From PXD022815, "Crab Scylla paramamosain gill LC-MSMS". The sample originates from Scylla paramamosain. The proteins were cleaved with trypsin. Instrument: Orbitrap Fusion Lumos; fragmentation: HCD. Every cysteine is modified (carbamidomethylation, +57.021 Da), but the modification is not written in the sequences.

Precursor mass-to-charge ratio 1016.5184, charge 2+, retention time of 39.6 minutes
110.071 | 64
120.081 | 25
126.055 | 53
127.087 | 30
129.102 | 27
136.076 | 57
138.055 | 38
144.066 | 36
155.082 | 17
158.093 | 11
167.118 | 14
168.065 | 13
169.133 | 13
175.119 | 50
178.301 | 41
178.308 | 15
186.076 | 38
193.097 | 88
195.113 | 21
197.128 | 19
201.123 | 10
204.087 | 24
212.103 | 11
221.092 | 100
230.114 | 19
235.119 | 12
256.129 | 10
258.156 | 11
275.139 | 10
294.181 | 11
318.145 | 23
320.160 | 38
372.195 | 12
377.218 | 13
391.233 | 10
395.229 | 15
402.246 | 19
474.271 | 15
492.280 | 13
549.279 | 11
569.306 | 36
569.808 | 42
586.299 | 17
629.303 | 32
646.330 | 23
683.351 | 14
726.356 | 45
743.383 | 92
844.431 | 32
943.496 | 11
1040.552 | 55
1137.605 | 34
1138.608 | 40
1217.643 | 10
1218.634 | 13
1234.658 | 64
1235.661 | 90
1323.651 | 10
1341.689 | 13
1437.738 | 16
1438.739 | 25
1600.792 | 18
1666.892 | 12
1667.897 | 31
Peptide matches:
1. GYVLPPPVT[+365.1322]PPPNYR, 90%
Modified residues: O-linked sugar of composition HexNAc1Hex1 on T9; Formula: C94H142N20O30; Matched intensity: 68%; From protein: Collagen IV NC1 domain-containing protein (O3P69_006572, A0AAW0U336)
Identified fragments: 175.119 y1, 549.279 y4, 646.330 y5, 743.383 y6, 844.431 y7, 943.496 y8, 1040.552 y9, 1137.605 y10, 569.306 y10^2, 1234.658 y11, 221.092 b2, 320.160 b3, 158.093 y1-NH3, 629.303 y5-NH3, 726.356 y6-NH3, 193.097 a2, 138.055 oxonium HexNAc fragment, 144.066 oxonium HexNAc fragment, 168.065 oxonium HexNAc-2H2O, 186.076 oxonium HexNAc-H2O, 204.087 oxonium HexNAc, 1666.892 Y0, 167.118 PP-CO internal, 169.133 PV-CO internal, 195.113 PP internal, 197.128 PV internal, 201.123 VT internal, 212.103 PN internal, 294.181 PPV internal, 391.233 PPPV internal, 395.229 PPVT internal, 492.280 PPPVT internal, 136.076 Y immonium, 569.808 y10^2 iso1, 1138.608 y10 iso1, 1235.661 y11 iso1